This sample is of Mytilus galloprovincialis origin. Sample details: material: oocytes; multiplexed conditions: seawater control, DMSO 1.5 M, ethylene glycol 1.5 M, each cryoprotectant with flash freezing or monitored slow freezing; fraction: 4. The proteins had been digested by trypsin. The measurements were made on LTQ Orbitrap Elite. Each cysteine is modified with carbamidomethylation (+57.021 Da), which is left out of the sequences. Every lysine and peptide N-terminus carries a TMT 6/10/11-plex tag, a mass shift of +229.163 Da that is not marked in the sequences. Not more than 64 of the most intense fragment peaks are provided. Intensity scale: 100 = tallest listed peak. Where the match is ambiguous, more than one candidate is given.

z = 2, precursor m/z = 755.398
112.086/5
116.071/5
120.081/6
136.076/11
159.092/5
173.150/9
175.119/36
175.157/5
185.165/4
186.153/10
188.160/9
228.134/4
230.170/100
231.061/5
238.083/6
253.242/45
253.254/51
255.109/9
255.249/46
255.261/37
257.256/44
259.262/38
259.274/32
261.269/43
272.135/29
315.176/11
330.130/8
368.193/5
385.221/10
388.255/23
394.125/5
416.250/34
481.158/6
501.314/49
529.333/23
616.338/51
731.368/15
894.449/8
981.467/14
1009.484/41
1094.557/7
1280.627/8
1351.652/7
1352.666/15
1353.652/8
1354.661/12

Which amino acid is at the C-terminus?
R (arginine).

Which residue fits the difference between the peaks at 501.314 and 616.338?
The gap comes to 115.024. The residue that fits is aspartate (D), residue mass 115.027.

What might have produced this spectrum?
WISYN[Deamidated]DVLNR (confident, 99%)

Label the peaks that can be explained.
112.09 immonium R-NH3, 136.08 immonium Y, 159.09 immonium W, 175.12 y(1), 230.17 tag ion, 272.14 y(2)-NH3, 330.13 N[Deamidated]DV internal, 385.22 y(3)-NH3, 388.26 a(1), 394.13 YN[Deamidated]D internal, 416.25 b(1), 481.16 SYN[Deamidated]D internal, 501.31 y(4), 529.33 b(2), 616.34 y(5), 731.37 y(6), 894.45 b(5), 981.47 y(8), 1009.48 b(6), 1094.56 y(9)

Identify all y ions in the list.
y1, y4, y5, y6, y8 and y9.